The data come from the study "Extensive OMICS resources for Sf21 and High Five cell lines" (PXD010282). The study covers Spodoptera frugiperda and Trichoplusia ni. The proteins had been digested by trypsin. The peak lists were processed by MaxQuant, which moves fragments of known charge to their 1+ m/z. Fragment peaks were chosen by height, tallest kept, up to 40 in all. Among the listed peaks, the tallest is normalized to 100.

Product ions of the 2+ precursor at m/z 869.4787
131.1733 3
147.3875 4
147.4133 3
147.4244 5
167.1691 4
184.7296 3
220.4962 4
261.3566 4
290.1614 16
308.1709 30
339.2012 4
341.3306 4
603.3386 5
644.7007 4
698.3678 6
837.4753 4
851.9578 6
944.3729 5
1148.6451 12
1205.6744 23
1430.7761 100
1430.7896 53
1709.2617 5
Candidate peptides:
1) GLHPQGPLTHINVAQR: 90%
Chemical formula: C76H124N26O21 | Explained intensity: 47% | Bonds covered: 4 of 15 | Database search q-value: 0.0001 | Organism: Trichoplusia ni | Order not shown by the fragments: G1-H3, P4-Q5, P7-T9, H10-R16
Ion assignments:
ion	m/z
y7	837.4753
y10	1148.6451
y11	1205.6744
y11(2+)	603.3386
y13	1430.7896
b3	308.1709
b3-H2O	290.1614